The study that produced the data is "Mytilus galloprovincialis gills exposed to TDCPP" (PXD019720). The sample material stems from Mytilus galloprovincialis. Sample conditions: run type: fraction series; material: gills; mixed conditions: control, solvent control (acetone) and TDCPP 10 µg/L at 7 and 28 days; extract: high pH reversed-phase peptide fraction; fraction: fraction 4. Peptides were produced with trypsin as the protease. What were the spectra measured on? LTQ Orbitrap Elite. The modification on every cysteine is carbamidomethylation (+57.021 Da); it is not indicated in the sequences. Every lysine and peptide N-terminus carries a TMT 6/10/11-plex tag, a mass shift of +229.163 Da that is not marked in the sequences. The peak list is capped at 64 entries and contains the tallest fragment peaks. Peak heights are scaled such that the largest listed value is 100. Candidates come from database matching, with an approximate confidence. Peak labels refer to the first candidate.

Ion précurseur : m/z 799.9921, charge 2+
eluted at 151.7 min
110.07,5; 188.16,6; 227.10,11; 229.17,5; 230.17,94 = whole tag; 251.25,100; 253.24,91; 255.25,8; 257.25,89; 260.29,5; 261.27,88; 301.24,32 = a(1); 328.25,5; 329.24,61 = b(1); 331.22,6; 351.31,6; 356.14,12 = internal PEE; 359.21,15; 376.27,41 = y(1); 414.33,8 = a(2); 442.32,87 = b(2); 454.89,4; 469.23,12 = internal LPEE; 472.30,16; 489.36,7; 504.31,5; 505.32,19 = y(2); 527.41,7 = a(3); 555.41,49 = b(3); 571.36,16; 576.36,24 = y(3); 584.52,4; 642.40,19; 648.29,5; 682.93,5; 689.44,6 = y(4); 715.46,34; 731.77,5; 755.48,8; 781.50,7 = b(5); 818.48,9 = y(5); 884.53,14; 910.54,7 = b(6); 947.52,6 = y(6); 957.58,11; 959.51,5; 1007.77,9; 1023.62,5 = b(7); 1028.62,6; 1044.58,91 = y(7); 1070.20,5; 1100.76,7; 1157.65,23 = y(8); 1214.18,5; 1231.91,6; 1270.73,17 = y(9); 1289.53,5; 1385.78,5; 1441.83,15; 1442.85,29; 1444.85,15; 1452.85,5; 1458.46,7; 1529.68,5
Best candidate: VLLPEEIAEK
Conf.: confident, 99%
Modified residues: only the fixed ones
Monoisotopic mass: 1597.9697 Da
Precursor mass error: -0.0 ppm
Matched intensity: 46%
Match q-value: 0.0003
Protein: FHA domain-containing protein (MGAL_10B009428, A0A8B6FS94)
Position in protein: 341-350
Organism: Mytilus galloprovincialis
Observed mass: 1597.970 Da
Stretches of unproven order: none